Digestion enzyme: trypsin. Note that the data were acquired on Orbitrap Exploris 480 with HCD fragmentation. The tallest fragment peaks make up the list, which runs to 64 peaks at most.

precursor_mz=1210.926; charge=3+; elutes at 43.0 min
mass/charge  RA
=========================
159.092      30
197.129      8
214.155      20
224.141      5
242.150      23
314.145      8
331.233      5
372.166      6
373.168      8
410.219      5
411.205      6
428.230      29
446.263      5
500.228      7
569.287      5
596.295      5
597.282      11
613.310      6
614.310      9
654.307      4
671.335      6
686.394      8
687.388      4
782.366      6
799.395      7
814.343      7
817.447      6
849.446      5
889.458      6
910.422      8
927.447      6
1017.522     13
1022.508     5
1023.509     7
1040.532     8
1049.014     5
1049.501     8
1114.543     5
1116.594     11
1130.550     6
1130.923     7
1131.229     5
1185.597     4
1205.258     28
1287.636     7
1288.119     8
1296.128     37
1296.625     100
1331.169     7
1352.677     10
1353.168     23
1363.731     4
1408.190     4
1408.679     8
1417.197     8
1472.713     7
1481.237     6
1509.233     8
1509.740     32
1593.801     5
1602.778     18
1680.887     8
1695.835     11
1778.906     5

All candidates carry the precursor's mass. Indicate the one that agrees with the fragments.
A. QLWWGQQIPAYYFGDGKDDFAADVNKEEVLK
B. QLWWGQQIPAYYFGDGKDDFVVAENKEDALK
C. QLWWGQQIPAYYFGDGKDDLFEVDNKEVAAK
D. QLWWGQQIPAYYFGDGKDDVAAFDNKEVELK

The answer is B.

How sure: near certain
Annotation: 159.092 immonium W; 214.155 a2; 224.141 b2-H2O; 242.150 b2; 314.145 int. GQQ; 331.233 y3; 372.166 int. WGQ; 373.168 int. WW; 410.219 b3-H2O; 411.205 b3-NH3; 428.230 b3; 446.263 y4; 500.228 int. WGQQ; 596.295 b4-H2O; 597.282 b4-NH3; 614.310 b4; 654.307 b5-NH3; 671.335 b5; 782.366 b6-NH3; 799.395 b6; 817.447 y7; 889.458 y16²⁺; 910.422 b7-NH3; 927.447 b7; 1017.522 y9; 1022.508 b8-H2O; 1023.509 b8-NH3; 1040.532 b8; 1049.014 y19²⁺; 1116.594 y10; 1130.550 y20²⁺; 1205.258 p-NH3³⁺; 1296.128 y23²⁺; 1296.625 y23²⁺ 13C; 1352.677 y24²⁺; 1353.168 y24²⁺ 13C; 1408.190 y25-NH3²⁺; 1509.233 y27²⁺